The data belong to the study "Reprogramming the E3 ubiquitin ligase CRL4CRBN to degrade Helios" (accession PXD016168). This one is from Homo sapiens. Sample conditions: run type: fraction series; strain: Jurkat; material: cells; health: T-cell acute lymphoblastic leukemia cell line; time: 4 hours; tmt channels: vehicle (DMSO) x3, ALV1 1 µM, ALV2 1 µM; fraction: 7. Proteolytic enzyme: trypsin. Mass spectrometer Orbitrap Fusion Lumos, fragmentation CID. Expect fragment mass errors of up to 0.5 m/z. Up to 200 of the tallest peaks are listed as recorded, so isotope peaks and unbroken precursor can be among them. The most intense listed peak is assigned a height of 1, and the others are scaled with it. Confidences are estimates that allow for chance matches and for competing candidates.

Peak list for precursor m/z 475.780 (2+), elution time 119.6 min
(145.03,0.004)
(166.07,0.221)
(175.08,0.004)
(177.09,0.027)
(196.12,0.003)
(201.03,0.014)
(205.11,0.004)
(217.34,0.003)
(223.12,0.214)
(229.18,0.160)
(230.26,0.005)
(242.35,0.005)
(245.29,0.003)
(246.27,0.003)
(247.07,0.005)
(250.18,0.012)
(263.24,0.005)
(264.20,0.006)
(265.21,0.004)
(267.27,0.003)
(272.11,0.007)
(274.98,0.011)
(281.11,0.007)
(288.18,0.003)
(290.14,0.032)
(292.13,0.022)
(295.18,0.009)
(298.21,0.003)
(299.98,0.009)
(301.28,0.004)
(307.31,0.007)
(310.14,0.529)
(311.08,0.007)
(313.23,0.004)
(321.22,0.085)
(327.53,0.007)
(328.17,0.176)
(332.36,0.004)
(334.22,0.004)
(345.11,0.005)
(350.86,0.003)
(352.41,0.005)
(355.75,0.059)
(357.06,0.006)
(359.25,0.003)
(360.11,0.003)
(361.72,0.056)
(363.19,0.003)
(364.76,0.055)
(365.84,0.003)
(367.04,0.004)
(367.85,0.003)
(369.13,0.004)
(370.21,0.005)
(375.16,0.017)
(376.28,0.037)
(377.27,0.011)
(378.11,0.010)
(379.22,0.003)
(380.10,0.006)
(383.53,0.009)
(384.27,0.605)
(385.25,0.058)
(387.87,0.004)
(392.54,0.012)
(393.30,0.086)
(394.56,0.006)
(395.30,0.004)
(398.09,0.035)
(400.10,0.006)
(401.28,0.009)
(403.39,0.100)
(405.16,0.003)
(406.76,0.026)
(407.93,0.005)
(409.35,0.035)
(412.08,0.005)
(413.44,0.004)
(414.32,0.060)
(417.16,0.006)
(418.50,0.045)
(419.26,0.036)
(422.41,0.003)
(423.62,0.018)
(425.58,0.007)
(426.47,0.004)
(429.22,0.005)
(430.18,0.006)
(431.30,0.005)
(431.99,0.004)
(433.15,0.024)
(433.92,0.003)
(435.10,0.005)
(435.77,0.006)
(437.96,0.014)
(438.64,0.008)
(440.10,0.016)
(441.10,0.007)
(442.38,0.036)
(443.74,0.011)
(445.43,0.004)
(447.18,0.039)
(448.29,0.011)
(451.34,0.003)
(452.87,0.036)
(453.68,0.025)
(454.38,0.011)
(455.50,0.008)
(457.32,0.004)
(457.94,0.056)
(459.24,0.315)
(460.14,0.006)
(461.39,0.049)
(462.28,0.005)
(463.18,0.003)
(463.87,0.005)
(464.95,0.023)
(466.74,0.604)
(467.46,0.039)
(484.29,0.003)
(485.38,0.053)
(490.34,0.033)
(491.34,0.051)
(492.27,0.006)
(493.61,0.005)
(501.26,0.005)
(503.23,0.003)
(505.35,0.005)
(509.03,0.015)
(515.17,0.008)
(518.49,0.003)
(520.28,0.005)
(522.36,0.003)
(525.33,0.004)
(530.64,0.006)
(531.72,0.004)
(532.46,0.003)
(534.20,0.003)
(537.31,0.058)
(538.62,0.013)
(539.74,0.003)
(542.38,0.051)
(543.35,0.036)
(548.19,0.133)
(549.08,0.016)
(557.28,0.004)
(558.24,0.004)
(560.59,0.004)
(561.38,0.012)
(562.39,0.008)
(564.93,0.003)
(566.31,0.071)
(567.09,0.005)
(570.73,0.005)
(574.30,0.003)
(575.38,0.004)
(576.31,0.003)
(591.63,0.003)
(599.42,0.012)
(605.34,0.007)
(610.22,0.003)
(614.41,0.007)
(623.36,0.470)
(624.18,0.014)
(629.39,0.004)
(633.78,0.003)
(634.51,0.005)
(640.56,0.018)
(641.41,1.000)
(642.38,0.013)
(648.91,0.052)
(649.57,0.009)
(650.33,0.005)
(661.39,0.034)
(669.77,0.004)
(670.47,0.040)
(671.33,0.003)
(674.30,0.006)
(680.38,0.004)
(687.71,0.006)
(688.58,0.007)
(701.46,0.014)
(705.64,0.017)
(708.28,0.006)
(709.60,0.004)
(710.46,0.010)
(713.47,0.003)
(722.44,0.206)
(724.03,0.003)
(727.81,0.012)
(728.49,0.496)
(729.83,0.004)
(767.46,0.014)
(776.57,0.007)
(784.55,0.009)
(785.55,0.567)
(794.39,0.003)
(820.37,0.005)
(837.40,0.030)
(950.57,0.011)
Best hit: (+229.16)-AIAGVSGF
Est. probability: 99%
Mods: a TMT 6/10/11-plex tag on the N-terminus; Molecular formula: C41[13C]4H72N9[15N]O12; Calculated mass: 949.5436 Da; Cleavages seen: 6 of 7; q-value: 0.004; Protein match: Eukaryotic translation initiation factor 3 subunit G (EIF3G, O75821); Residues: 296-303; Measured neutral mass: 949.545 Da; Specificity: one end was not made by the enzyme; Order not shown by the fragments: A1-I2
Fragment annotation:
- y(1), 166.07
- y(2), 223.12
- y(3)-H2O, 292.13
- y(3), 310.14
- y(4), 409.35
- b(2), 414.32
- p-H2O++, 466.74
- b(3), 485.38
- y(6), 537.31
- b(4), 542.38
- b(5)-H2O, 623.36
- b(5)-H2O isotope, 624.18
- b(5), 641.41
- b(5) isotope, 642.38
- b(6), 728.49
- b(7), 785.55